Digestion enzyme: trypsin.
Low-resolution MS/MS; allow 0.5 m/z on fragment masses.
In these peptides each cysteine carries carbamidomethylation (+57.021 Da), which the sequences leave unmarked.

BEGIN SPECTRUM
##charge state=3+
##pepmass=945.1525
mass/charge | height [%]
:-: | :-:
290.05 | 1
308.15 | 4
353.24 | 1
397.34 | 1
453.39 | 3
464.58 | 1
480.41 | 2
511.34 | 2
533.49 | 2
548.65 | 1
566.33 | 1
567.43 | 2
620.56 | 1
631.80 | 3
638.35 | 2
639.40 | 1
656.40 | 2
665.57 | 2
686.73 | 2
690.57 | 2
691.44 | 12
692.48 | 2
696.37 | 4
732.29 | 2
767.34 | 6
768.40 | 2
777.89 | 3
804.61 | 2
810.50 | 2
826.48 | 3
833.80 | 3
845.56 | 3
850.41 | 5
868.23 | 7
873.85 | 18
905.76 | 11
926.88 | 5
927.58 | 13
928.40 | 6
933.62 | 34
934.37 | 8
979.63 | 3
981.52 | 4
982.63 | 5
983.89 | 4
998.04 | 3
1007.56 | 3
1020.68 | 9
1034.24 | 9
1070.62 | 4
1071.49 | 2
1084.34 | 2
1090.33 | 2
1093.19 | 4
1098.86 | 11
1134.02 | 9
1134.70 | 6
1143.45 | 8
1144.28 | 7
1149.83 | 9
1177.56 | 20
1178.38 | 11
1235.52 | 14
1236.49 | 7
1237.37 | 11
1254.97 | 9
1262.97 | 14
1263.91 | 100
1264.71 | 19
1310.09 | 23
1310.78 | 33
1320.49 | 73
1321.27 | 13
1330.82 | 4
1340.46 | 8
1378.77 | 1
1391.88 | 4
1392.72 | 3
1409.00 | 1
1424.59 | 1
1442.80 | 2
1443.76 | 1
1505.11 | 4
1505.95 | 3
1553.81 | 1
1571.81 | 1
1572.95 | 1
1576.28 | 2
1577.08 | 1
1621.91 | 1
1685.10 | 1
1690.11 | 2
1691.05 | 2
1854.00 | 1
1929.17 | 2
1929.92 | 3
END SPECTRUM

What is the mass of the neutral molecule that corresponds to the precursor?
Taking the proton mass 1.00728 off the m/z and then multiplying by 3 gives 2832.436 Da.

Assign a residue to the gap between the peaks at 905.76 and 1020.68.
A gap of 114.92 fits aspartate (D), residue mass 115.03.

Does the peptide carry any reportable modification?
Yes, this peptide carries a heavy SILAC label on K23 and a heavy SILAC label on K26.

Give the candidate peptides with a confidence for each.
* GHIGDSAETLYNALELEDTLGTK[Label:13C(6)15N(2)]LEK[Label:13C(6)15N(2)] (very strong)

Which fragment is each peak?
533.49 y(4), 691.44 y(6), 905.76 y(8), 453.39 y(8)^2, 1020.68 y(9), 1149.83 y(10), 1262.97 y(11), 1391.88 y(12), 1505.11 y(13), 1690.11 y(15), 845.56 y(15)^2, 983.89 y(17)^2, 1034.24 y(18)^2, 1098.86 y(19)^2, 1134.02 y(20)^2, 1177.56 y(21)^2, 1235.52 y(22)^2, 1263.91 y(23)^2, 1320.49 y(24)^2, 308.15 b(3), 567.43 b(6), 767.34 b(8), 981.52 b(10), 665.57 b(13)^2, 1340.46 b(25)^2, 1254.97 y(23)-H2O^2, 850.41 b(9)-H2O, 692.48 y(6) M+1, 768.40 b(8) M+1, 1392.72 y(12) M+1, 1505.95 y(13) M+1, 1691.05 y(15) M+1

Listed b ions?
b3, b6, b8, b10, b13 and b25.

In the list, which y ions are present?
y4, y6, y8, y9, y10, y11, y12, y13, y15, y17, y18, y19, y20, y21, y22, y23 and y24.